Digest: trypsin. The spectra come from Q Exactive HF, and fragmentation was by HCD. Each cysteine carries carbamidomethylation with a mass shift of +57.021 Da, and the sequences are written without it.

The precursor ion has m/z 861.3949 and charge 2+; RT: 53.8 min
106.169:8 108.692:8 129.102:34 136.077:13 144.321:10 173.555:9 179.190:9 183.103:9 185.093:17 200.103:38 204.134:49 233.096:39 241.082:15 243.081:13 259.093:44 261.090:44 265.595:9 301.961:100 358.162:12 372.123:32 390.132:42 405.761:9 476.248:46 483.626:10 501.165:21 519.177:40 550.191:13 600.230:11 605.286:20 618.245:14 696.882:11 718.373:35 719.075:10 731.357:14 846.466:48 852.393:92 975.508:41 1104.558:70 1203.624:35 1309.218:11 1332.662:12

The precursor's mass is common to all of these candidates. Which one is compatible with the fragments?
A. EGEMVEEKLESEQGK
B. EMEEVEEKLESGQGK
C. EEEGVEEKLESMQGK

Final answer: B, EMEEVEEKLESGQGK. Tally of matched b and y ions: 1 for A, 14 for B and 2 for C.

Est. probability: 0.99
Peak assignments:
204.134	y2
476.248	y5
605.286	y6
718.373	y7
846.466	y8
975.508	y9
1104.558	y10
1203.624	y11
1332.662	y12
731.357	y13 2+
261.090	b2
390.132	b3
519.177	b4
618.245	b5
129.102	y1-H2O
243.081	b2-H2O
372.123	b3-H2O
501.165	b4-H2O
600.230	b5-H2O
233.096	a2
852.393	precursor-H2O 2+
241.082	int EE-H2O
259.093	int EE
358.162	int EEV